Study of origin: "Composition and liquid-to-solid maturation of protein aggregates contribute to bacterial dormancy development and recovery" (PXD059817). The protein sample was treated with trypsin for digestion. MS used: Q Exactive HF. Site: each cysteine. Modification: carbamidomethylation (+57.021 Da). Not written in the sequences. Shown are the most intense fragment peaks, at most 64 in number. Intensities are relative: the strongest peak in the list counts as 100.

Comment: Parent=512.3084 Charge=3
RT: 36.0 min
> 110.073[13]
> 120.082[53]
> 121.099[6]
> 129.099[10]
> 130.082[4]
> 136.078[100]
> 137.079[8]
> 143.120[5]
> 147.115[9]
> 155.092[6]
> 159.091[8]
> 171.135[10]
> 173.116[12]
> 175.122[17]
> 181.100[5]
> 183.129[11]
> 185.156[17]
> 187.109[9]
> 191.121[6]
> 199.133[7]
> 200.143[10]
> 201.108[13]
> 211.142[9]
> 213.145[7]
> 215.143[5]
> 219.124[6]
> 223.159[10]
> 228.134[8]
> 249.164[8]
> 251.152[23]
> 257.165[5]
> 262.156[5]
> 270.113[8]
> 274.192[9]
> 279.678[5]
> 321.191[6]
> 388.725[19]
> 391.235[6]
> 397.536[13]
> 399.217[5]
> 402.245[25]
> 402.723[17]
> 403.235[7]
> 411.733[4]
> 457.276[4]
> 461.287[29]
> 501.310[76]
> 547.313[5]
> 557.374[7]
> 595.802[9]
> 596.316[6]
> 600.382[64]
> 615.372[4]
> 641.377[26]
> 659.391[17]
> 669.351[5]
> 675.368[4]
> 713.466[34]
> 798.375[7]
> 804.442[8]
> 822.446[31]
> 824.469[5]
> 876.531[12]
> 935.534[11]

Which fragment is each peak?
| m/z | ion |
|---|---|
| 175.122 | y1+ |
| 274.192 | y2+ |
| 402.245 | y3+ |
| 501.310 | y4+ |
| 600.382 | y5+ |
| 713.466 | y6+ |
| 876.531 | y7+ |
| 251.152 | b2+ |
| 461.287 | b4+ |
| 279.678 | b5++ |
| 659.391 | b6+ |
| 822.446 | b7+ |
| 411.733 | b7++ |
| 935.534 | b8+ |
| 257.165 | y2-NH3+ |
| 641.377 | b6-H2O+ |
| 321.191 | b6-H2O++ |
| 804.442 | b7-H2O+ |
| 402.723 | b7-H2O++ |
| 223.159 | a2+ |
| 228.134 | internal VQ |
| 110.073 | immonium H |
| 136.078 | immonium Y |
| 137.079 | immonium Y iso1 |

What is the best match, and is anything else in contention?
HLPLPTYLVVQVR (confidence 99%)

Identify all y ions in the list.
y1, y2, y3, y4, y5, y6 and y7.